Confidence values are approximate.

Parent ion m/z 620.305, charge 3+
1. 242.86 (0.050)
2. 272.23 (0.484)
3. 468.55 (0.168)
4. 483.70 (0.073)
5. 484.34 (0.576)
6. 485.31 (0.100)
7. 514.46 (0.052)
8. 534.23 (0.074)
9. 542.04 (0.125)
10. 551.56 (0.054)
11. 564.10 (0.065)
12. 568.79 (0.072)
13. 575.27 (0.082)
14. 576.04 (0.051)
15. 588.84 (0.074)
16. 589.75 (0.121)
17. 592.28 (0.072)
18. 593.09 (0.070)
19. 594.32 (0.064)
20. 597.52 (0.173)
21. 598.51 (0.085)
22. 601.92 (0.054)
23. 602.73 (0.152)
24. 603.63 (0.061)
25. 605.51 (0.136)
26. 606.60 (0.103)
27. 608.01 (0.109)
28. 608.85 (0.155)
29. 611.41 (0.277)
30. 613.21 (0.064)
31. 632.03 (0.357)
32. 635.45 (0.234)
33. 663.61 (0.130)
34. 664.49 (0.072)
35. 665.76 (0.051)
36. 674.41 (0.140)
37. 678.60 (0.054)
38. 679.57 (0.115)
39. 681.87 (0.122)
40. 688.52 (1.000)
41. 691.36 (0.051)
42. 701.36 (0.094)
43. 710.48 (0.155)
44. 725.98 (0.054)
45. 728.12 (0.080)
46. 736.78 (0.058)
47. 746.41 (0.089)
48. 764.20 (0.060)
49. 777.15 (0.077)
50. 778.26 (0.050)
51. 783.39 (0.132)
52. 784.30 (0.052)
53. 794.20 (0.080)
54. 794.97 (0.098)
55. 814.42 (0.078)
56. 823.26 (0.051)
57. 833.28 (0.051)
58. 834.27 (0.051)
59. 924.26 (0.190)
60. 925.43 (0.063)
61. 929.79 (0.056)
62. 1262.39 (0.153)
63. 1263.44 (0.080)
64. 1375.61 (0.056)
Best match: GLSFENEM[+15.9949]PQLIPDPR (0.99)
Bond coverage: 7 of 15
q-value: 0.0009
Source protein: Fibropellin-1 (A0A8W8JHD7)
Protein positions: 2637-2652
Species: Magallana gigas
Precursor neutral mass: 1857.893 Da
Residues the ladder does not order: G1-E5, N6-E7, P9-Q10, P13-D14, P15-R16
Marked peaks: 242.86 = y4++, 272.23 = y2+, 468.55 = y8++, 484.34 = y4+, 485.31 = y4+ 13C, 534.23 = b5+, 542.04 = y9++, 575.27 = b10++, 597.52 = y5+, 598.51 = y5+ 13C, 632.03 = b11++, 663.61 = y11++, 679.57 = b12-H2O++, 688.52 = b12++, 710.48 = y6+, 728.12 = y12++ or b13-H2O++, 924.26 = b8+, 925.43 = b8+ 13C, 1262.39 = b11+, 1263.44 = b11+ 13C, 1375.61 = b12+

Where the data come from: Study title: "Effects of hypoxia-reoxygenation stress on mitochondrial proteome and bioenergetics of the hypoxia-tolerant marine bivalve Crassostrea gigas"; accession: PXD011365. Organism: Magallana gigas. Recorded for this sample: material: gill mitochondria. Protease: trypsin. These are CID spectra. Low-resolution MS/MS; allow 0.5 m/z on fragment masses.